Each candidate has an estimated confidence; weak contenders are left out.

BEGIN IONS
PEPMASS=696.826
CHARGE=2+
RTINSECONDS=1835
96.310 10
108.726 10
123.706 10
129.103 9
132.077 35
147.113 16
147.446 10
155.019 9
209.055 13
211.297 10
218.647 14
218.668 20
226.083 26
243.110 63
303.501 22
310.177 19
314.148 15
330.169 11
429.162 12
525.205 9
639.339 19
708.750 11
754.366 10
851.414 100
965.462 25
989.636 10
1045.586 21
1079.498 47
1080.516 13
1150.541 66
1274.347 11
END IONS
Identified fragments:
y1 147.113
y2 310.177
y5 639.339
y6 754.366
y7 851.414
y8 965.462
y9 1079.498
y10 1150.541
b2 243.110
b3 314.148
y1-H2O 129.103
b2-NH3 226.083
b5-NH3 525.205
internal SEL 330.169
internal PDSE 429.162
Ranking:
* NQANNPDSELYK 0.99
Calculated mass: 1391.6317 Da
Intensity explained: 66%
Bonds covered: 8 of 11
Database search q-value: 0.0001

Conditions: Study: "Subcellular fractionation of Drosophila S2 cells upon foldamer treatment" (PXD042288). The biological source of the sample is Drosophila melanogaster. Sample details: material: cultured cells; medium: Schneider's Drosophila medium; time: 48 h. Digestion enzyme: trypsin. The mass spectrometer used was Q Exactive HF, with HCD as the fragmentation method.